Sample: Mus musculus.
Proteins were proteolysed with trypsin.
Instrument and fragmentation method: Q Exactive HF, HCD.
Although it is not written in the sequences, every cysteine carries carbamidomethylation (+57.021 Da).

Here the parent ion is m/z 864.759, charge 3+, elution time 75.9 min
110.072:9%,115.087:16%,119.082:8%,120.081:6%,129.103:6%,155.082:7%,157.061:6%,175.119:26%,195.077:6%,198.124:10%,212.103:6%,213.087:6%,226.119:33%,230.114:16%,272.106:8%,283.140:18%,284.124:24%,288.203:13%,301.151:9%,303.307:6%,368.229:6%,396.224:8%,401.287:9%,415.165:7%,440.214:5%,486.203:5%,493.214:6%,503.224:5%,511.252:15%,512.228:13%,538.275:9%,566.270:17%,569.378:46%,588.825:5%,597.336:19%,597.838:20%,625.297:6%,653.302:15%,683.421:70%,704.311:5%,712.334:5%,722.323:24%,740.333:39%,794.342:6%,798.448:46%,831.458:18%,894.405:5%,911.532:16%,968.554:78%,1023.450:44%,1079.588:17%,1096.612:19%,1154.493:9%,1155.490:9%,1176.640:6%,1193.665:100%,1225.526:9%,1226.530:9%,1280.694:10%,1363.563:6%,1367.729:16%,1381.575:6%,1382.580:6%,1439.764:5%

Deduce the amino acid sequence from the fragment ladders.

The precursor is at m/z 864.759, its charge is 3+, and its neutral mass is 2591.255 Da.

y ladder from the C-terminus, baseline water + proton = 19.018:
y1 175.119: +156.101 = R
y2 288.203: +113.084 = L/I
y3 401.287: +113.084 = L/I
y5 569.378: +168.091 = a gap that could be A + P
y6 683.421: +114.043 = N
y7 798.448: +115.027 = D
y8 911.532: +113.084 = L/I
y9 968.554: +57.022 = G
y10 1096.612: +128.058 = Q
y11 1193.665: +97.053 = P
y12 1280.694: +87.029 = S
y13 1367.729: +87.035 = S
What is left from the last y ion to MH+: 1224.53 = an unread stretch

b series | from N-terminus | start H+ (1.007):
b2 230.114: +229.107 = a gap that could be Q + T
b3 301.151: +71.037 = A
b5 566.270: +265.119 = a gap that could be H + Q
b6 653.302: +87.032 = S
b7 740.333: +87.031 = S
b9 894.405: +154.072 = a gap that could be G + P
b10 1023.450: +129.045 = E
b11 1154.493: +131.043 = M
b12 1225.526: +71.033 = A

Sequence with mass gaps: <229.107>A<265.119>SS<154.072>EMASSPQGLDN<168.091>LLR. Read L as L or I.

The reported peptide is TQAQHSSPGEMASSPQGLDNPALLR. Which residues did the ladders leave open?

229.107 Da is TQ, whose residues add up to 229.106.
265.119 Da is QH, whose residues add up to 265.117.
154.072 Da is PG, whose residues add up to 154.074.
168.091 Da is PA, whose residues add up to 168.090.
The whole peptide comes to 2591.240 Da, against 2591.255 measured.

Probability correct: 99%
Fragment assignments: 110.072 -> immonium H, 155.082 -> int. PG, 175.119 -> y1, 198.124 -> int. PQ-CO, 212.103 -> b2-H2O, 213.087 -> b2-NH3, 226.119 -> int. PQ, 230.114 -> b2, 283.140 -> b3-H2O, 284.124 -> b3-NH3, 288.203 -> y2, 301.151 -> b3, 396.224 -> int. PQGL, 401.287 -> y3, 415.165 -> int. PGEM, 440.214 -> int. LDNP, 486.203 -> int. PGEMA, 503.224 -> b10-H2O^2, 511.252 -> int. PQGLD, 512.228 -> b10^2, 538.275 -> a5, 566.270 -> b5, 569.378 -> y5, 588.825 -> y11-NH3^2, 597.336 -> y11^2, 597.838 -> y11^2 isotope, 625.297 -> int. PQGLDN, 653.302 -> b6, 683.421 -> y6, 712.334 -> a7, 722.323 -> b7-H2O, 740.333 -> b7, 798.448 -> y7, 894.405 -> b9, 911.532 -> y8, 968.554 -> y9, 1023.450 -> b10, 1079.588 -> y10-NH3, 1096.612 -> y10, 1154.493 -> b11, 1155.490 -> b11 isotope, 1176.640 -> y11-NH3, 1193.665 -> y11, 1225.526 -> b12, 1226.530 -> b12 isotope, 1280.694 -> y12, 1367.729 -> y13, 1381.575 -> b14-H2O, 1382.580 -> b14-H2O isotope